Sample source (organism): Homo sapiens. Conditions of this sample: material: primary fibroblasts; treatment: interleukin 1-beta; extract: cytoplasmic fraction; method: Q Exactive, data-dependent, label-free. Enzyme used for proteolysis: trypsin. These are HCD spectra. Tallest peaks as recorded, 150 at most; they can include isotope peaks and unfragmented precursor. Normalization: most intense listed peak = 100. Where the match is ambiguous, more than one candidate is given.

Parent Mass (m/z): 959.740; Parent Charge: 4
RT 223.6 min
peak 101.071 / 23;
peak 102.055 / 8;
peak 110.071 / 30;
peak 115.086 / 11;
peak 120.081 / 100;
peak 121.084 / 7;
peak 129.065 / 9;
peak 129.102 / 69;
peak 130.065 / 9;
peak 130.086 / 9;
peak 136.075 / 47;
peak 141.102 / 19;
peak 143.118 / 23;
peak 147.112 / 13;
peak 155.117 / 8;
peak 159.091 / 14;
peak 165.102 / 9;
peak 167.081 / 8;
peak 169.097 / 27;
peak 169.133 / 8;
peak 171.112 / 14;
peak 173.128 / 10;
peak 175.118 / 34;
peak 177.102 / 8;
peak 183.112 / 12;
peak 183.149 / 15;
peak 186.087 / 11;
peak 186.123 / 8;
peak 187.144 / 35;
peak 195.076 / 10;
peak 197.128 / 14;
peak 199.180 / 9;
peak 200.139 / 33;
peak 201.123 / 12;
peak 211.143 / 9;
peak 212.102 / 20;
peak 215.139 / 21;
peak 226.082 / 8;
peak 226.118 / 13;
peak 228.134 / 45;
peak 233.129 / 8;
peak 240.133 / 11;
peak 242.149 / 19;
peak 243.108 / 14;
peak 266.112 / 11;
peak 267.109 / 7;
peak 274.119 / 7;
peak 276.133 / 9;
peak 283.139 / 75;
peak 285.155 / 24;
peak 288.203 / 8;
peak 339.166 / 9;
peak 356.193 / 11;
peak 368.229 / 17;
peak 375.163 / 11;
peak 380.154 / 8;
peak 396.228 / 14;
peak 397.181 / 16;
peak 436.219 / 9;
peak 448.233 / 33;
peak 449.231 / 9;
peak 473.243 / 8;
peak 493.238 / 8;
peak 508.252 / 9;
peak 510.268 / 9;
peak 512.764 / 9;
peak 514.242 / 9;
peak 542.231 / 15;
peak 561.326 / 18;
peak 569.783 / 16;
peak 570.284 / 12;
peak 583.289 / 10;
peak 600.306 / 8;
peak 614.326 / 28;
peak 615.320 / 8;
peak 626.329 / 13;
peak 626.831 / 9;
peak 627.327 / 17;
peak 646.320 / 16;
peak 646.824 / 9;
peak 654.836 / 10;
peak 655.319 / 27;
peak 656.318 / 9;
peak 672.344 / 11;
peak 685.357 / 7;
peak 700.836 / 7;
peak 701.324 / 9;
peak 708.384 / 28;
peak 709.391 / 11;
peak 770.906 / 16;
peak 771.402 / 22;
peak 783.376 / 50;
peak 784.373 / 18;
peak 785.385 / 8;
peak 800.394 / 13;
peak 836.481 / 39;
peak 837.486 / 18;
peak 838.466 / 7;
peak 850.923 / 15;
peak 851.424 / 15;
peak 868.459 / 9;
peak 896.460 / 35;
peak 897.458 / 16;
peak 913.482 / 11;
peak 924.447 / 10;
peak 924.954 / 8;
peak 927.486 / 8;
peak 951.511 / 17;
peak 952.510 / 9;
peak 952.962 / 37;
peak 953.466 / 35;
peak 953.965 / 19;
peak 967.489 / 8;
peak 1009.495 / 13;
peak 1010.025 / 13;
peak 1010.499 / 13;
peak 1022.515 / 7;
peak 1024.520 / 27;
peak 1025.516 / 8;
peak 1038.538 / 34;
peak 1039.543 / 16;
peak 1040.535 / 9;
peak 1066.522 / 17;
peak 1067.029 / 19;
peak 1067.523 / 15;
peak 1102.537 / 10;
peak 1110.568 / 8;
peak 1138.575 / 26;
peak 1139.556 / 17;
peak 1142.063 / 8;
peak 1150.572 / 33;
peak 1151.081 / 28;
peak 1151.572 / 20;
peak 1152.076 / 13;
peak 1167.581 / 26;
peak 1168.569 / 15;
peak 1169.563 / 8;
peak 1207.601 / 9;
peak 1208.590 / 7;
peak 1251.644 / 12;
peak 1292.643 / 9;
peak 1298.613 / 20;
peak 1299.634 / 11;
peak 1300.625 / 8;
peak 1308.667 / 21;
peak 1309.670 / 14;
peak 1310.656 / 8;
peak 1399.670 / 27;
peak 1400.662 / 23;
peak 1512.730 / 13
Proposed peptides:
#1 FQEHLQLQNLGINPANIGFSTLTMESDKFIC[+57.0215]IR selected as M+1 | 0.90
Calculated monoisotopic mass: 3833.9233 Da | Protein match: Clathrin heavy chain 1 (CLTC, Q00610) | Precursor neutral mass: 3834.931 Da (M+1 peak)
Interpreted peaks: 101.071: imm Q, 102.055: imm E, 110.071: imm H, 120.081: imm F, 121.084: imm F isotope, 141.102: internal PA-CO, 143.118: internal LG-CO, 169.097: internal PA, 171.112: internal LG, 175.118: y1, 186.087: internal AN, 187.144: internal TL-CO, 197.128: internal TL-H2O, 200.139: internal NL-CO, 212.102: internal NP, 215.139: internal TL, 228.134: internal NL, 242.149: internal LQ, 243.108: internal QN, 267.109: internal EH, 276.133: b2, 283.139: internal NPA, 285.155: internal NLG, 288.203: y2, 356.193: internal LQN, 397.181: internal NPAN, 448.233: y3, 508.252: internal QEHL, 512.764: b8^2+, 514.242: a4, 542.231: b4, 569.783: b9^2+, 570.284: b9^2+ isotope, 626.329: b10^2+, 626.831: b10^2+ isotope, 627.327: a5, 646.320: b11-NH3^2+, 646.824: b11-NH3^2+ isotope, 654.836: b11^2+, 655.319: b5, 656.318: b5 isotope, 708.384: y5, 709.391: y5 isotope, 783.376: b6, 784.373: b6 isotope, 836.481: y6, 837.486: y6 isotope, 850.923: y14^2+, 851.424: y14^2+ isotope, 868.459: a7, 896.460: b7, 897.458: b7 isotope, 924.447: y15^2+, 924.954: y15^2+ isotope, 951.511: y7, 952.510: y7 isotope, 952.962: y16^2+, 953.466: y16^2+ isotope, 953.965: y16^2+ 2nd isotope, 1009.495: y17^2+, 1024.520: b8, 1025.516: b8 isotope, 1038.538: y8, 1039.543: y8 isotope, 1066.522: y18^2+, 1067.029: y18^2+ isotope, 1067.523: y18^2+ 2nd isotope, 1150.572: y20^2+, 1151.081: y20^2+ isotope, 1167.581: y9, 1207.601: y21^2+, 1251.644: b10, 1292.643: y23^2+, 1298.613: y10, 1308.667: b11, 1309.670: b11 isotope, 1399.670: y11, 1400.662: y11 isotope